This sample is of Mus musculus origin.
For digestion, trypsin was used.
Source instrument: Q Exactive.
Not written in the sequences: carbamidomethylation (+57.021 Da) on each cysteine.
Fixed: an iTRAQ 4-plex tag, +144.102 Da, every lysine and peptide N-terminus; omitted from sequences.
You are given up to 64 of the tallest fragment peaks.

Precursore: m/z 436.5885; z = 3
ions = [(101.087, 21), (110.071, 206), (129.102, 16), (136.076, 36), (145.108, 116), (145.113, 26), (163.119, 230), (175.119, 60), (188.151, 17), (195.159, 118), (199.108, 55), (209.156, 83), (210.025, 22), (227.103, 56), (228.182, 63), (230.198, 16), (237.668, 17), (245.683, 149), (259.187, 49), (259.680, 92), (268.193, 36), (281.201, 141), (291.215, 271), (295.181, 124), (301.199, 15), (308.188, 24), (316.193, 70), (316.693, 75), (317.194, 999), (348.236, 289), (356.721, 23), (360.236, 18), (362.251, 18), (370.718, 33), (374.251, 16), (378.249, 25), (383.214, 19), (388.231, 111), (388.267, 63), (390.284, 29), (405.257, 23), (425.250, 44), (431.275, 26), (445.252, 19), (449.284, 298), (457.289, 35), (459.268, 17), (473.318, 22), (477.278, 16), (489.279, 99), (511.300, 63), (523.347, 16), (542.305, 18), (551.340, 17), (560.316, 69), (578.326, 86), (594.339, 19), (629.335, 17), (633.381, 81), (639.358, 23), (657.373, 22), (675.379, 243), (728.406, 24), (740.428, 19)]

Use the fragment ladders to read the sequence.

Neutral precursor mass: 1306.744 Da, from m/z 436.5885 at charge 3+.

Reading the y ions from the C-terminus, with water plus a proton (19.018) as the start:
y1 291.215: +272.197 = K(+144.10)
y2 348.236: +57.021 = G
y3 449.284: +101.048 = T
y4 578.326: +129.042 = E
y5 675.379: +97.053 = P
Subtracting the last y ion from MH+: 632.37 = an open gap

These steps get as far as [632.37]PETGK, leaving the gaps open.

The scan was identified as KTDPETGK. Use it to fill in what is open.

632.37 Da is (itraq4)-K(itraq4)TD, whose residues add up to 632.374.
The peptide's calculated mass is 1306.746 Da.

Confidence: 99%
Peak labels:
mz,ion
145.108,tag ion
199.108,int(PE-CO)
209.156,b1++
227.103,int(PE)
259.680,b2++
291.215,y1+
308.188,b3-H2O++
317.194,b3++
348.236,y2+
431.275,y3-H2O+
449.284,y3+
560.316,y4-H2O+
578.326,y4+
633.381,b3+
657.373,y5-H2O+
675.379,y5+